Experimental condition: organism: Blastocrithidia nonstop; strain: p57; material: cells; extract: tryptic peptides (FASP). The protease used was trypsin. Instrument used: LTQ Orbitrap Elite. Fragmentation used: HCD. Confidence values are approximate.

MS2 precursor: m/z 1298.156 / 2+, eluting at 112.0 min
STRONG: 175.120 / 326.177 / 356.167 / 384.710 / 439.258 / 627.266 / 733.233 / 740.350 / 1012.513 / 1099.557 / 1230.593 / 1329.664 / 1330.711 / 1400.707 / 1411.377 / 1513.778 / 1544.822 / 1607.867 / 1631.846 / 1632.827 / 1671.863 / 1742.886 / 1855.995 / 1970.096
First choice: DADPVEILASALAVMSGYTSNITTR (prob. 0.90)
Formula: C111H183N29O40S; Intensity explained: 67%; Bond coverage: 11 of 24; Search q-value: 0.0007; Residues the ladder does not order: D1-E6, S10-A11, G17-T24
Annotated peaks: {"y1": 175.120, "int PVE": 326.177, "int PVEI": 439.258, "b6": 627.266, "b7": 740.350, "y9": 1012.513, "y10": 1099.557, "y11": 1230.593, "y12": 1329.664, "y13": 1400.707, "y14": 1513.778, "y16": 1671.863, "y17": 1742.886, "y18": 1855.995}